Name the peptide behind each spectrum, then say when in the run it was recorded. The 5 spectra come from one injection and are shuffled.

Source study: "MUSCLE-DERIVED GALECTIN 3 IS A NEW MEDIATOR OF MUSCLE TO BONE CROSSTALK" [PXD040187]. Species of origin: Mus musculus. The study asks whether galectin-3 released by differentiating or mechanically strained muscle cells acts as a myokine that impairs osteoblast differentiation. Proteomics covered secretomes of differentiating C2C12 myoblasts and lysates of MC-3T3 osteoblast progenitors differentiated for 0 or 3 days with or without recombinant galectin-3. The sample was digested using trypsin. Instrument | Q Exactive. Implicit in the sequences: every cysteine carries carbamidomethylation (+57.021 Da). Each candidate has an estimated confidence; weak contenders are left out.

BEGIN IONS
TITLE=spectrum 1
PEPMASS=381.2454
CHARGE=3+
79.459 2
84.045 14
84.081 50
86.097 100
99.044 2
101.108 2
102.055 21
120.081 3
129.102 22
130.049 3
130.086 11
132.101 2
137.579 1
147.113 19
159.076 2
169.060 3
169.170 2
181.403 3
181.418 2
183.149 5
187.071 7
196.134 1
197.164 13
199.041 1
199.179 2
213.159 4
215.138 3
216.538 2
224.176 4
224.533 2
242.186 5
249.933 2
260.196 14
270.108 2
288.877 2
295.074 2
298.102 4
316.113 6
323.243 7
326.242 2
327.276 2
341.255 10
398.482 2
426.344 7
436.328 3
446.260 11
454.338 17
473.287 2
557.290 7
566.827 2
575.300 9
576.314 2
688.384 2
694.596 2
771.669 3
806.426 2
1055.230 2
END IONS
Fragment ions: 147.113: y1 +K; 260.196: y2 +L; 446.260: y4 +GE; 575.300: y5 +E; 688.384: y6 +L; 242.186: b2 +KL; 341.255: b3 +V; 454.338: b4 +I; 129.102: y1-H2O; 130.086: y1-NH3; 557.290: y5-H2O; 224.176: b2-H2O; 323.243: b3-H2O; 436.328: b4-H2O; 101.108: a1; 426.344: a4; 159.076: internal-EG-CO; 169.060: internal-EG-H2O; 187.071: internal-EG; 213.159: internal-LV; 298.102: internal-EGE-H2O; 316.113: internal-EGE; 326.242: internal-LVI; 84.045: immonium E-H2O; 84.081: immonium K-NH3; 86.097: immonium L/I; 102.055: immonium E
Suggested sequence: KLVILEGELK 0.99
Recorded at 47.9 min

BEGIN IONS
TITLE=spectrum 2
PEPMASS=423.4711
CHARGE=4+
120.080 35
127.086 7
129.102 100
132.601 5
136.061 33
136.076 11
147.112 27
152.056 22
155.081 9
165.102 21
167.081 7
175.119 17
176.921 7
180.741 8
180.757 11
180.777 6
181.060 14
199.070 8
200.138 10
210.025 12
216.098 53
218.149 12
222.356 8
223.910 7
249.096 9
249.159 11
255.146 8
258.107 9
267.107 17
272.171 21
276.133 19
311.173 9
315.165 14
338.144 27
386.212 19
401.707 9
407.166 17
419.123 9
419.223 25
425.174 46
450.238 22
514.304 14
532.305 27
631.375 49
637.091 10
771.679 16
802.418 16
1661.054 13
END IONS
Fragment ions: 175.119: y1 +R; 272.171: y2 +P; 386.212: y3 +N; 514.304: y4 +K; 802.418: y7 +SNS; 401.707: y7(2+); 450.238: y8(2+) +P; 267.107: b2 +[Acetyl]-SH; 338.144: b3 +A; 425.174: b4 +S; 255.146: y2-NH3; 249.096: b2-H2O; 407.166: b4-H2O
Suggested sequence: [Acetyl]-SHASPAAKPSNSKNPR 0.99
Recorded at 5.9 min

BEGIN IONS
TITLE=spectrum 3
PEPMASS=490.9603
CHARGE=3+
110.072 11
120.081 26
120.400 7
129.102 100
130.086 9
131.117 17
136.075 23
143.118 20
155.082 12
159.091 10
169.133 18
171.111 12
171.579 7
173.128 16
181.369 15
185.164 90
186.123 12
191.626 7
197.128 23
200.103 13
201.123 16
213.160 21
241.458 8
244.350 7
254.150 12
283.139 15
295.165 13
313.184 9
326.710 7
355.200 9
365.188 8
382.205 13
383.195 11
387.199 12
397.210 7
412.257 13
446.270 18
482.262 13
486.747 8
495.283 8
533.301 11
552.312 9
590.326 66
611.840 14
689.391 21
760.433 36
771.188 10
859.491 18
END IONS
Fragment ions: 446.270: y5; 533.301: y6 +S; 590.326: y7 +G; 689.391: y8 +V; 760.433: y9 +A; 859.491: y10 +V; 213.160: b2 +VL; 412.257: b4 +QA; 129.102: y1-H2O; 130.086: y1-NH3; 186.123: y2-H2O; 495.283: b5-H2O; 185.164: a2; 313.184: internal-LQA
Suggested sequence: VLQATVVAVGSGGKGK 0.99
Recorded at 30.9 min

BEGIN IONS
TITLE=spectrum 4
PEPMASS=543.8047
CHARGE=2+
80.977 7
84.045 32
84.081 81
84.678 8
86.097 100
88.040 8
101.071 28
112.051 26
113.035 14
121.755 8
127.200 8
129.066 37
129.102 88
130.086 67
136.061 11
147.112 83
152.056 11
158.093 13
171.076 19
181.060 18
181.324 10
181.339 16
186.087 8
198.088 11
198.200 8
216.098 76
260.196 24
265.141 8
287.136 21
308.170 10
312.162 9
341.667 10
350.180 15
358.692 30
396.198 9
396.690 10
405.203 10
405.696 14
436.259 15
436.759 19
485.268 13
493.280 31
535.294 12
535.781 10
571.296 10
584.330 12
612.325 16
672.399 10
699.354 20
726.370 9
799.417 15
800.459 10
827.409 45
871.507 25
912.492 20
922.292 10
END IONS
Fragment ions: 147.112: y1 +K; 260.196: y2 +I; 871.507: y7; 436.259: y7(2+); 493.280: y8(2+) +N; 216.098: b2 +TN; 287.136: b3 +A; 571.296: b5 +QR; 699.354: b6 +Q; 350.180: b6(2+); 827.409: b7 +Q; 129.102: y1-H2O; 130.086: y1-NH3; 198.088: b2-H2O; 341.667: b6-NH3(2+); 405.203: b7-H2O(2+); 405.696: b7-NH3(2+); 799.417: a7; 535.294: precursor-NH3(2+); 158.093: internal-NA-CO; 186.087: internal-NA; 84.045: immonium Q-NH3; 84.081: immonium K-NH3; 86.097: immonium L/I; 101.071: immonium Q
Suggested sequence: TNAQRQQIK 0.99
Recorded at 2.5 min

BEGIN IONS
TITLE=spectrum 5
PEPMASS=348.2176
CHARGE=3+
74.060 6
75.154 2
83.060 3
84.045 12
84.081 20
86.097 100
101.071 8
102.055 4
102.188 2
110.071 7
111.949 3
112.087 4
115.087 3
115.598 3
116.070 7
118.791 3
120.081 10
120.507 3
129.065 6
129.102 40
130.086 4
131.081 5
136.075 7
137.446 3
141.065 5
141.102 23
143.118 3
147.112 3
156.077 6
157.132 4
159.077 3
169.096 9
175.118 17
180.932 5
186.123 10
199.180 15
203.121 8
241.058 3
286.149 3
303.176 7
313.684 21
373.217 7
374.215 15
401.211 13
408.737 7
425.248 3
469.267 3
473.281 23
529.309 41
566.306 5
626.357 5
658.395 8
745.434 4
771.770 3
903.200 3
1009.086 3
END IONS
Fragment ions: 175.118: y1 +R; 303.176: y2 +Q; 374.215: y3 +A; 473.281: y4 +V; 658.395: y6 +GK; 745.434: y7 +S; 373.217: y7(2+); 408.737: y8(2+) +A; 286.149: y2-NH3; 199.180: a2; 84.045: immonium Q-NH3; 84.081: immonium K-NH3; 86.097: immonium L/I; 101.071: immonium Q; 112.087: immonium R-NH3
Suggested sequence: LLASGKVAQR 0.99
Recorded at 15.0 min